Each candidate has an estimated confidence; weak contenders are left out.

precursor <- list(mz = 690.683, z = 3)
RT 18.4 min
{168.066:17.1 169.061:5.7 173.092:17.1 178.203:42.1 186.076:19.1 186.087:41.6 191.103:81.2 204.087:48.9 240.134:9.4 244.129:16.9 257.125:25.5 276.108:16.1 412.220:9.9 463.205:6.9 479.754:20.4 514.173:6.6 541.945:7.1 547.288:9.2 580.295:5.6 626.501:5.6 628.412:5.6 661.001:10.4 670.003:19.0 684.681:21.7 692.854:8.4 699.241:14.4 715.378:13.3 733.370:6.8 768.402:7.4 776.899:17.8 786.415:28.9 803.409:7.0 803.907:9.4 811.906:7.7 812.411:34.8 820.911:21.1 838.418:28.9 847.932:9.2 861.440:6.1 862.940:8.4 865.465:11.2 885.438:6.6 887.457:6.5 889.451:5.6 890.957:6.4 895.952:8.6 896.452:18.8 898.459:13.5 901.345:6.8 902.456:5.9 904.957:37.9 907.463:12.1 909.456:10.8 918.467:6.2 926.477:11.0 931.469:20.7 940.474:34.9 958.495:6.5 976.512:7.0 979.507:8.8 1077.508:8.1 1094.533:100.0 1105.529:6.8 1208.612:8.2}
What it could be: {"ANAPGQRAVNDPKYGTPAATA": "90%"}
Chemical formula: C88H140N28O30 | Explained intensity: 53% | Bonds covered: 8 of 20 | Protein's organism: Physcomitrium patens | Observed mass: 2069.027 Da
Ions assigned:
b2-NH3	169.061
y2-H2O	173.092
b2	186.087
y2	191.103
int. PAA	240.134
y3-H2O	244.129
b3	257.125
y5-H2O	412.220
y10-H2O(2+)	479.754
int. PKYGT	547.288
p-H2O(3+)	684.681
b14-NH3(2+)	733.370
b16-H2O(2+)	811.906
b16(2+)	820.911
y9-H2O	861.440
b9	865.465
b18-H2O(2+)	895.952
y18-H2O(2+)	898.459
b18(2+)	904.957
y18(2+)	907.463
b19-H2O(2+)	931.469
b19(2+)	940.474
y10-H2O	958.495
y10	976.512
b10	979.507
b11-NH3	1077.508
b11	1094.533

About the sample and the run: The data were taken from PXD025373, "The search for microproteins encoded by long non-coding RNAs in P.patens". The sample was obtained from Physcomitrium patens. Endogenous peptide extraction as described previously; LC-MS/MS on a Q Exactive HF. Experimental condition: material: gametophore; extract: endogenous peptides. The peptides were measured without protease digestion. Acquisition details: instrument Q Exactive HF, fragmentation HCD.